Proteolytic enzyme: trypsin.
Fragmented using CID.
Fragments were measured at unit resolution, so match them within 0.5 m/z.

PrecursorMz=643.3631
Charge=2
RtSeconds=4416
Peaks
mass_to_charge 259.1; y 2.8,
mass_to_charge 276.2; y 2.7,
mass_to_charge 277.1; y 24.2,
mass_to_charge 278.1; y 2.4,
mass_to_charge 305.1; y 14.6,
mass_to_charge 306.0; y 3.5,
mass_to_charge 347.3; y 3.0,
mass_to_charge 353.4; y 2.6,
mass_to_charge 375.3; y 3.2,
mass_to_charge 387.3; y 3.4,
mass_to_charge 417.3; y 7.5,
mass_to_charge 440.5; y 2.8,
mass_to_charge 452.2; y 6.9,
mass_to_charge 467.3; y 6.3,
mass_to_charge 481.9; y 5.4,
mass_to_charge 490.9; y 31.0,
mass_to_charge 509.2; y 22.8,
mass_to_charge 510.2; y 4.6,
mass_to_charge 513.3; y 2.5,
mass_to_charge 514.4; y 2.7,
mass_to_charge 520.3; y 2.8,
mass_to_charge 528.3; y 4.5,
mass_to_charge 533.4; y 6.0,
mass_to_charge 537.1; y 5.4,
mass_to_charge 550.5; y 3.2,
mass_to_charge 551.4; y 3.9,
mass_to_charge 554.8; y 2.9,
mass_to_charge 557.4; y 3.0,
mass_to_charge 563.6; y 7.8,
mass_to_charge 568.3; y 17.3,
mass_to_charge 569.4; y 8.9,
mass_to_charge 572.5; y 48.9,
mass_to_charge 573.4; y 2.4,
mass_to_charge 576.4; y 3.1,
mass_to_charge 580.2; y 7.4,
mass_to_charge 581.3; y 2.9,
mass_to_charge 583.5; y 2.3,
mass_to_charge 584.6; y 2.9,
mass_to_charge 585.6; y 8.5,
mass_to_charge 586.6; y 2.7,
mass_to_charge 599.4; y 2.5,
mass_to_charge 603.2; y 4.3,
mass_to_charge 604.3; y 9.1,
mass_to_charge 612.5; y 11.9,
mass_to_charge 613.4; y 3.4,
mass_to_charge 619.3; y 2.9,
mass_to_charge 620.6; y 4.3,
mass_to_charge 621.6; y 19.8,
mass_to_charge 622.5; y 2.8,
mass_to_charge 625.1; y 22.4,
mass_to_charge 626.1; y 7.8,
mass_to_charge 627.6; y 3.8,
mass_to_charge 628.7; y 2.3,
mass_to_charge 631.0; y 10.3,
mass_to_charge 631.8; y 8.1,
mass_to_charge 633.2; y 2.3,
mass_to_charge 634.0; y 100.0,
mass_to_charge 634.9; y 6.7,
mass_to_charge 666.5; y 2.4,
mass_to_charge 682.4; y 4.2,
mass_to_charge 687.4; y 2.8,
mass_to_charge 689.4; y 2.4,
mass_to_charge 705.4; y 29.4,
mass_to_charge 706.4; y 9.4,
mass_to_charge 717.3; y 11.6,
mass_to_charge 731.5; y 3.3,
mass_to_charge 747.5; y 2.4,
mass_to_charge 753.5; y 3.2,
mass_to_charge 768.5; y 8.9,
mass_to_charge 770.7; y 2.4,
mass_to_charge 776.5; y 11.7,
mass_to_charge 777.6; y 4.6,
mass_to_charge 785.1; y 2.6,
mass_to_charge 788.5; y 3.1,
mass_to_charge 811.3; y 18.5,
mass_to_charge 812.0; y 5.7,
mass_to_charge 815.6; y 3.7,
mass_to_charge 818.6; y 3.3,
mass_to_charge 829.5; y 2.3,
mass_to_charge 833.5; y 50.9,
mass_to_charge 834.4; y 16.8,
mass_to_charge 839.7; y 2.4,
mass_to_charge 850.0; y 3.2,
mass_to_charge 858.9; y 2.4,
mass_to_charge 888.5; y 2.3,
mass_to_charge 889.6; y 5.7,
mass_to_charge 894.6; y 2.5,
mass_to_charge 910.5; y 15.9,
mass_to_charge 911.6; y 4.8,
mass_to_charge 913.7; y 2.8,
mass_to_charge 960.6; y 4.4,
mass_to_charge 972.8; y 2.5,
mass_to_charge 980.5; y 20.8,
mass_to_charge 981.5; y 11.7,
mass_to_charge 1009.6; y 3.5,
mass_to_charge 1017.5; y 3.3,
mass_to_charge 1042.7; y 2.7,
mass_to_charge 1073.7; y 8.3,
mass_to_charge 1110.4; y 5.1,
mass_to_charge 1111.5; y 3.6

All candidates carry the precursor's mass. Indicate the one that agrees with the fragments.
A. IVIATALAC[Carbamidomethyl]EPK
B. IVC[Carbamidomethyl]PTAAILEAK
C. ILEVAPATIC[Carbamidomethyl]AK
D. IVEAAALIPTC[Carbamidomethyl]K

Candidate A: IVIATALAC[Carbamidomethyl]EPK.

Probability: 99%
Ions assigned:
533.4: y4
604.3: y5
717.3: y6
788.5: y7
1073.7: y10
682.4: b7
753.5: b8
913.7: b9
1042.7: b10
551.4: b6-H2O
634.0: precursor-H2O 2+